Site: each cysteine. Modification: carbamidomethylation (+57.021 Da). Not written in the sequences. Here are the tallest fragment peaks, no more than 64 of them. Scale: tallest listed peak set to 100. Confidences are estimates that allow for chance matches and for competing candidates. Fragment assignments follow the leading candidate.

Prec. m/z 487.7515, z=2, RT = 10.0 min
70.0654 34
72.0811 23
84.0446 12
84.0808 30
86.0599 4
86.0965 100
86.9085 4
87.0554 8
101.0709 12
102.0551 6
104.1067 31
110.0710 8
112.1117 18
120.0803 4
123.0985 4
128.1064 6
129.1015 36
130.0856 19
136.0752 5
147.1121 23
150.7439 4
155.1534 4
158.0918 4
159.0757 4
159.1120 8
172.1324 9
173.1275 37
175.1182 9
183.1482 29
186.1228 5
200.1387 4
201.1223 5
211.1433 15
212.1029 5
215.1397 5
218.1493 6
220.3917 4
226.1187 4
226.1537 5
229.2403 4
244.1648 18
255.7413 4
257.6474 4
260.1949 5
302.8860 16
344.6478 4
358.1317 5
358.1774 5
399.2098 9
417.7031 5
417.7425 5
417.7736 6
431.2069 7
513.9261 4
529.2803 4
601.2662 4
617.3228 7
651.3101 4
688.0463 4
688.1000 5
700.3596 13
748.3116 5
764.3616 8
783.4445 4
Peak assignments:
y1 +K	147.1121
y2 +I	260.1949
y5 +ENN	617.3228
y6 +M[Oxidation]	764.3616
b2 +[Delta:H(2)C(2)]-LA	211.1433
b3 +M[Oxidation]	358.1774
b5 +EN	601.2662
y1-H2O	129.1015
y1-NH3	130.0856
y6-CH4SO	700.3596
b6-CH4SO	651.3101
a1	112.1117
a2	183.1482
internal ENN	358.1317
E-H2O immonium	84.0446
K-NH3 immonium	84.0808
L/I immonium	86.0965
N immonium	87.0554
E immonium	102.0551
Putative peptide: [Delta:H(2)C(2)]-LAM[Oxidation]ENNIK
Match probability: 85%
Other contenders: none of these [15%]
PTMs: an acetaldehyde adduct on the N-terminus and oxidation on M3
Monoisotopic mass: 973.4903 Da
Share of listed intensity explained: 49%
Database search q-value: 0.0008
Protein: Lipoamide acyltransferase component of branched-chain alpha-keto acid dehydrogenase complex, mitochondrial (Dbt, P53395)
Species: Mus musculus
Precursor neutral mass: 973.488 Da
Residues the ladder does not order: L1-A2, E4-N5

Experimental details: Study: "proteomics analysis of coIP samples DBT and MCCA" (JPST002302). Taxon: Mus musculus. Peptides were produced with trypsin as the protease. The instrument in this experiment was Q Exactive; ions were fragmented by HCD.